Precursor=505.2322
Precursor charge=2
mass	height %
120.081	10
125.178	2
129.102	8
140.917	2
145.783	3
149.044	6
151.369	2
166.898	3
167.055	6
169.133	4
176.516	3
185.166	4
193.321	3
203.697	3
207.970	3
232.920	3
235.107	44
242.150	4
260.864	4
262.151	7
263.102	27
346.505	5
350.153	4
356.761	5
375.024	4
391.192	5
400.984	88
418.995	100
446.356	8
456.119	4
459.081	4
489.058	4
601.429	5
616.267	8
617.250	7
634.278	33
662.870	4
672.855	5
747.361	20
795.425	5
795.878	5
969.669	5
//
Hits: {"DFIQDESR": "near certain, 99%"}
Chemical formula: C42H64N12O17; Monoisotopic mass: 1008.4512 Da; Intensity explained: 33%; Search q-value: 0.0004; Observed mass: 1008.450 Da
Peak identities:
- immonium F, 120.081
- a2, 235.107
- y2, 262.151
- b2, 263.102
- y3, 391.192
- y5-H2O, 616.267
- y5-NH3, 617.250
- y5, 634.278
- y6, 747.361

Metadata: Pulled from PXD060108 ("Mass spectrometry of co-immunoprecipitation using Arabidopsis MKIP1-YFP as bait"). Derived from Arabidopsis thaliana. Protein cleavage by trypsin. Measurements were performed with Q Exactive as the instrument. The software merged each recognised isotope cluster into one peak at charge 1.